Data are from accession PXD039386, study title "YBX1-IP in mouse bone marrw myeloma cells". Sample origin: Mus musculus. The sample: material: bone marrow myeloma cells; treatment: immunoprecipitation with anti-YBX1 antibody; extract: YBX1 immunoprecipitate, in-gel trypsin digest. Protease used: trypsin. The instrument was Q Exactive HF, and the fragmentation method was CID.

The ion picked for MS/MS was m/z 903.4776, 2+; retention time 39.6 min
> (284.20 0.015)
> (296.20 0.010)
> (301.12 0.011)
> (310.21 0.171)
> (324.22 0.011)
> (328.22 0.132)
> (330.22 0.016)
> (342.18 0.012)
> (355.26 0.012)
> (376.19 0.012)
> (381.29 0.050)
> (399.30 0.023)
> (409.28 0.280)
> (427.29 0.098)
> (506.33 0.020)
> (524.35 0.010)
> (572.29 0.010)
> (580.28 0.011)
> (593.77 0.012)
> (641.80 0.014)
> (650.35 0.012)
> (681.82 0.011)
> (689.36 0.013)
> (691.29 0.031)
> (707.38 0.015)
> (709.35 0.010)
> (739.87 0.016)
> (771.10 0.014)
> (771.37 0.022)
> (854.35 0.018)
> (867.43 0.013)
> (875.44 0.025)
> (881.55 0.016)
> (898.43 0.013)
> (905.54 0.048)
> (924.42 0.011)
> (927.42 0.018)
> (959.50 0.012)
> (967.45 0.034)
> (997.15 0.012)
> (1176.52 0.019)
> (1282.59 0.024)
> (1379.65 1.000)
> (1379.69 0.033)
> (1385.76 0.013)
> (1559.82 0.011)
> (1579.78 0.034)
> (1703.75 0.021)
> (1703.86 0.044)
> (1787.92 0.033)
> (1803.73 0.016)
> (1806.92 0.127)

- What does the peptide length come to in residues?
  Its length is 17 residues.

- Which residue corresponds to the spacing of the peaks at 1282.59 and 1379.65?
  Delta = 97.06; match: proline (P) (residue mass 97.05).

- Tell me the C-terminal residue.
  Lysine, symbol K.

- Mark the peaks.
  y4 (376.19); y7 +GEE (691.29); y8 +Y (854.35); y12 (1282.59); y12²⁺ (641.80); y13 +P (1379.65); y14²⁺ +V (739.87); y15 +T (1579.78); b3 +IIT (328.22); b4 +V (427.29); b5 +P (524.35); b8 +PFL (881.55); y13-NH3²⁺ (681.82); b3-H2O (310.21); b4-H2O (409.28); b5-H2O (506.33); a4 (399.30); internal PPFLAY (689.36)

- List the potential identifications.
  IITVPPFLAYGEEGDGK
How sure: 0.99
Alternative assignments: none

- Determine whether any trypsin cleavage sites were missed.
  There are none.

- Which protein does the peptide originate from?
  Peptidyl-prolyl cis-trans isomerase FKBP9 (Fkbp9, Q9Z247), residues 220 to 236.

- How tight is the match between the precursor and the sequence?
  By calculation the m/z is 903.4696, which means an error of +8.8 ppm.